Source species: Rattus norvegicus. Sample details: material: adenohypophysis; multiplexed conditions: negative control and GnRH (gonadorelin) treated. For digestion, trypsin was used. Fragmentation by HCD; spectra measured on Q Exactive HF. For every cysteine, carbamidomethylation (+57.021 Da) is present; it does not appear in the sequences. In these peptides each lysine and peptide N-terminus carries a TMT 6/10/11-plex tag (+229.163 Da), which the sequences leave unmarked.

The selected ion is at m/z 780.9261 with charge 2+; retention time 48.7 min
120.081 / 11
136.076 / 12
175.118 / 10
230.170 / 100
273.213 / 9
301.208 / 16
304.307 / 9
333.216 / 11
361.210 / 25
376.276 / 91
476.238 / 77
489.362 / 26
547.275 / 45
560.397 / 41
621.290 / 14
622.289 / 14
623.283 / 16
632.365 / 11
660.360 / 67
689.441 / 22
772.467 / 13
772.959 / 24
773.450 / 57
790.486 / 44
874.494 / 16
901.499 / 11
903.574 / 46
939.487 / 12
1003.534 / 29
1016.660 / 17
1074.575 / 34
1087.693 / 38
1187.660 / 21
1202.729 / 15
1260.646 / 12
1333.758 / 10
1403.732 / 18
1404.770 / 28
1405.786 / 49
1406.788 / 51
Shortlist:
* APFDLFENK + a sodium ion in place of a proton (+21.982 Da) (site open) | 90%
Protein: Heat shock protein HSP 90-beta (Hsp90ab1, P34058)
Ion assignments: 376.276 [y1 +K], 901.499 [y5], 1260.646 [y8 +PFD], 301.208 [b1 +A], 660.360 [b4 +PFD], 773.450 [b5 +L], 273.213 [a1], 632.365 [a4], 120.081 [immonium F], 230.170 [whole tag]